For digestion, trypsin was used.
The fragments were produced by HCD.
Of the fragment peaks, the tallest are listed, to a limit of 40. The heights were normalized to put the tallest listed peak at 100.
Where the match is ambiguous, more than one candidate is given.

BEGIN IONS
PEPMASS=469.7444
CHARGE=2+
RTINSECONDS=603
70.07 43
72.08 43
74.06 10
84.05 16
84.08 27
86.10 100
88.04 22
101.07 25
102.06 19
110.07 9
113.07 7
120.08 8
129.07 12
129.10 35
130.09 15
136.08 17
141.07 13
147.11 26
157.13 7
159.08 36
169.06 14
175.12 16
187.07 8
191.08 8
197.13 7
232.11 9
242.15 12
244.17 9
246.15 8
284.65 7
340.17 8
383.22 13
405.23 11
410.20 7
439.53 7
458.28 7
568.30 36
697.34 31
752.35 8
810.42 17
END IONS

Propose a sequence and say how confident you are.
  GALEGQHAR (0.99)

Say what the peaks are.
{"175.12": "y(1)", "246.15": "y(2)", "383.22": "y(3)", "568.30": "y(5)", "284.65": "y(5)²⁺", "697.34": "y(6)", "810.42": "y(7)", "129.07": "b(2)", "242.15": "b(3)", "340.17": "y(6)-H2O²⁺", "410.20": "b(5)-H2O", "101.07": "a(2)", "159.08": "int(EG-CO)", "169.06": "int(EG-H2O)", "187.07": "int(EG)", "84.05": "E-H2O immonium", "86.10": "L/I immonium", "102.06": "E immonium", "110.07": "H immonium"}

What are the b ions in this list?
b2 and b3.